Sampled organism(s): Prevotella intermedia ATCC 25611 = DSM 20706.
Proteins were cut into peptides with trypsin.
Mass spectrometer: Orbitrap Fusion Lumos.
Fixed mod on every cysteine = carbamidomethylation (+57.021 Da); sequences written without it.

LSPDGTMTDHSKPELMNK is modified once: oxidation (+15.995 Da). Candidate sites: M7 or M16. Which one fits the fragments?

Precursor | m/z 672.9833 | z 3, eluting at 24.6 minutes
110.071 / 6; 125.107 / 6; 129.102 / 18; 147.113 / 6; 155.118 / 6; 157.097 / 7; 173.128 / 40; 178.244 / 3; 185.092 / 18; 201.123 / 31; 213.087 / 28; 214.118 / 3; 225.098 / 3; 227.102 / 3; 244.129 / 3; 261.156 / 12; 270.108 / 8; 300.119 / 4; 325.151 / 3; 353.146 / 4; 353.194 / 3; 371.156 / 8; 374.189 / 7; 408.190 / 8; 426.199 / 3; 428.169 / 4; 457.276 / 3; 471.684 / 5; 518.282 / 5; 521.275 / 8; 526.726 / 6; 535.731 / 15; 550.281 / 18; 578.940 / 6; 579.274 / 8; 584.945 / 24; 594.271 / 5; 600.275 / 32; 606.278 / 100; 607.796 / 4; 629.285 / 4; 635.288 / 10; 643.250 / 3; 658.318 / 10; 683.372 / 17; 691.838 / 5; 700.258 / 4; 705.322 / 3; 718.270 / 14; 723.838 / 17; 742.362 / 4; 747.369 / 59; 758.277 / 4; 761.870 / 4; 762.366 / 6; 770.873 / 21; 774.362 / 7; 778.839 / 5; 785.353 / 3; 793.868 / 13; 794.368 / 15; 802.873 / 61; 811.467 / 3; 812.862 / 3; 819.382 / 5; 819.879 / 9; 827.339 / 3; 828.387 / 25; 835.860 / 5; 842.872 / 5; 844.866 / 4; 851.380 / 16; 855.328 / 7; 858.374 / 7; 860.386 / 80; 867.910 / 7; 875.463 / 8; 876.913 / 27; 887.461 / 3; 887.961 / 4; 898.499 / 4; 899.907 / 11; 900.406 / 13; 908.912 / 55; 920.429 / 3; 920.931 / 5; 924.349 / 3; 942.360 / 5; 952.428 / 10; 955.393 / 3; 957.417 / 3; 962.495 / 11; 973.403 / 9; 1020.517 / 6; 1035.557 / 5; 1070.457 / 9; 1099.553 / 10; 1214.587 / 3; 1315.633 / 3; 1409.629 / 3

The peptide is LSPDGTMTDHSKPELM[+15.9949]NK, with the modification on M16. The modification must be on M16, not on M7, to fit y9++ at 550.281, y6 at 747.369 and y8 at 962.495.

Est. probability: 99%
Annotated peaks: 606.278 (y16+++) | 860.386 (y15++) | 802.873 (y14++) | 747.369 (y6) | 908.912 (y16++) | 173.128 (a2) | 201.123 (b2) | 213.087 (int PD) | 876.913 (y16-CH4SO++) | 828.387 (y15-CH4SO++) | 770.873 (y14-CH4SO++) | 185.092 (int SP) | 550.281 (y9++) | 129.102 (y1-H2O) | 723.838 (y12++) | 683.372 (y6-CH4SO) | 851.380 (y15-H2O++) | 794.368 (y14-H2O++ M+1) | 793.868 (y14-H2O++) | 900.406 (y16-NH3++) | 261.156 (y2) | 962.495 (y8) | 899.907 (y16-H2O++) | 952.428 (y17++) | 635.288 (y17+++) | 1099.553 (y9) | 658.318 (y11++) | 521.275 (y4) | 270.108 (int PDG) | 408.190 (y3) | 371.156 (int PDGT) | 875.463 (y7) | 774.362 (y13++) | 374.189 (y6++) | 157.097 (int SP-CO) | 147.113 (y1) | 110.071 (H immonium) | 691.838 (y12-CH4SO++) | 920.931 (y17-CH4SO++ M+1) | 1035.557 (y9-CH4SO) | 518.282 (y9-CH4SO++) | 300.119 (int SPD) | 898.499 (y8-CH4SO) | 742.362 (y13-CH4SO++) | 607.796 (y10++) | 920.429 (y17-CH4SO++) | 244.129 (y2-NH3) | 225.098 (int HS) | 1315.633 (y11) | 785.353 (b8-H2O) | 353.194 (int HSK) | 811.467 (y7-CH4SO) | 1214.587 (y10) | 457.276 (y4-CH4SO) | 227.102 (int PE)